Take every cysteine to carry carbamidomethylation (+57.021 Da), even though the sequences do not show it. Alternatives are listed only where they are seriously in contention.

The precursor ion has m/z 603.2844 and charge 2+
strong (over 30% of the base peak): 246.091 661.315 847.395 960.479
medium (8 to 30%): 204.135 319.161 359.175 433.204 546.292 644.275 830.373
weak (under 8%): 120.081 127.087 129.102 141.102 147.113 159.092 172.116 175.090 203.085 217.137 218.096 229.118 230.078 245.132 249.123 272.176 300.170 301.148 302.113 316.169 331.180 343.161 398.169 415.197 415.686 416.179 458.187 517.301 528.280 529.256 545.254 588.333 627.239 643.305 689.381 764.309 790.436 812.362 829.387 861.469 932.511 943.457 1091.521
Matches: {"(+43.01)-AMLWDLNDGK": "strong, 90%"}
Precursor mass error: -0.3 ppm; Intensity explained: 89%; Cleavages seen: 9 of 9; From protein: Small ribosomal subunit protein RACK1 (LOC118272196, A0A2H1WAA4)
Assignments: y1 = 147.113, y2 = 204.135, y3 = 319.161, y4 = 433.204, y5 = 546.292, y6 = 661.315, y7 = 847.395, y8 = 960.479, y9 = 1091.521, b2 = 246.091, b3 = 359.175, b4 = 545.254, y1-H2O = 129.102, y3-H2O = 301.148, y4-H2O = 415.197, y4-NH3 = 416.179, y5-H2O = 528.280, y6-H2O = 643.305, y7-H2O = 829.387, y7-NH3 = 830.373, y7-NH3 2+ = 415.686, y8-NH3 = 943.457, a2 = 218.096, a3 = 331.180, int ML-CO = 217.137, int DL = 229.118, int ND = 230.078, int ML = 245.132, int LW-CO = 272.176, int LW = 300.170, int WD = 302.113, int DLN = 343.161, int DLND = 458.187, imm(W) = 159.092

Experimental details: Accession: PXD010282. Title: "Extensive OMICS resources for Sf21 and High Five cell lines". Organisms in this study: Spodoptera frugiperda and Trichoplusia ni. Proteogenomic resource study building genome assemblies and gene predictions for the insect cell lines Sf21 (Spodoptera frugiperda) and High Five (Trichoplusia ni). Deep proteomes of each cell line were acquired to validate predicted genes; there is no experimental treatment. Conditions of this sample: strain: High Five; material: cells; extract: tryptic peptides, high pH reversed-phase prefractionated; method: MaxQuant Andromeda peak list, HCD FTMS. Proteolytic enzyme: trypsin. The software merged each recognised isotope cluster into one peak at charge 1.